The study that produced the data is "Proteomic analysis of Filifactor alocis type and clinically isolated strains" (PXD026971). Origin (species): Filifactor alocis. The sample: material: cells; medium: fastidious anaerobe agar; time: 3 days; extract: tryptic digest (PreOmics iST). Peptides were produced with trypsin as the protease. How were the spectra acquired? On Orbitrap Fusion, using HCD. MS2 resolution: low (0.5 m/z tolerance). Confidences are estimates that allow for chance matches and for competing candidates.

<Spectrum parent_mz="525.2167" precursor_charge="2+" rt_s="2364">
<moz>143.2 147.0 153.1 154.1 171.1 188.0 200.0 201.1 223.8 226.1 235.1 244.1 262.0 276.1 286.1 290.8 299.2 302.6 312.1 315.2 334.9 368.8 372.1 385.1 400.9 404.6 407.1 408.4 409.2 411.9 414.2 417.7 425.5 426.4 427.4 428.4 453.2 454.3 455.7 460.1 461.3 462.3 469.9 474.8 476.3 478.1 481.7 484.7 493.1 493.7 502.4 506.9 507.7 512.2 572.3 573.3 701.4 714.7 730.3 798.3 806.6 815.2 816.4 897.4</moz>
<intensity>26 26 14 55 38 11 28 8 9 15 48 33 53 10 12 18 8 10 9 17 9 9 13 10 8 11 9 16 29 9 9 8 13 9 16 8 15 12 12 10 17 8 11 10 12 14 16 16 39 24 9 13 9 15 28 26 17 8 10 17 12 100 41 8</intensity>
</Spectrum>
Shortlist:
1. SM(+15.99)NEYFDK, probability 99%
Modifications: oxidation on M2 | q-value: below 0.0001 | Organism: Filifactor alocis | Observed mass: 1048.419 Da
Explained peaks: y1 at 147.0 | b2 at 235.1 | y2-18 at 244.1 | y2 at 262.0 | y6^2+ at 408.4 | y3 at 409.2 | b4-18 at 460.1 | b4 at 478.1 | y7^2+ at 481.7 | y4 at 572.3 | y5 at 701.4 | y6 at 815.2 | y6 isotope at 816.4